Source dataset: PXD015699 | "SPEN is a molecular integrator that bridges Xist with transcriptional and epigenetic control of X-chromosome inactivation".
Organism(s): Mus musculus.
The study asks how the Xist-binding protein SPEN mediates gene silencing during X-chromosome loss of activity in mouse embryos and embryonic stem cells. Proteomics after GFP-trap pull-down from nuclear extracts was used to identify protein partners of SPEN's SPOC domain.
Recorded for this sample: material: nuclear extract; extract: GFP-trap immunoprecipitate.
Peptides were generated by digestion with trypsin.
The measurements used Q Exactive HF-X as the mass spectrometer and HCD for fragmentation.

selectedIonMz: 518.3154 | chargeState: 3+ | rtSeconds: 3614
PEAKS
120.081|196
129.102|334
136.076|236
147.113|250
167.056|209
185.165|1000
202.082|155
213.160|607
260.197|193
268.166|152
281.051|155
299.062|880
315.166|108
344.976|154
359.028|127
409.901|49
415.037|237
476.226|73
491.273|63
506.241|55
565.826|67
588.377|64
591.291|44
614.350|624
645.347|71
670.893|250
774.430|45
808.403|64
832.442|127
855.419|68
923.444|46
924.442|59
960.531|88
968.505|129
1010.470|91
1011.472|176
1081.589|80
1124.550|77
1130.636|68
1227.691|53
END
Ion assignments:
ion	m/z
y1	147.11
y2	260.20
y5	588.38
y7	832.44
y8	960.53
y10	1130.64
y10(2+)	565.83
y11	1227.69
y11(2+)	614.35
y11(3+)	409.90
y12(2+)	670.89
b2	213.16
y1-18	129.10
a2	185.17
internal-LPG	268.17
ID: VILPGLKEDSQILK (prob. 99%)
PTMs: none | Molecular formula: C71H125N17O21 | Mass error: +0.5 ppm | Matched intensity: 52% | Bonds covered: 8 of 13 | Stretches of unproven order: V1-I2, G5-L6, E8-D9, S10-I12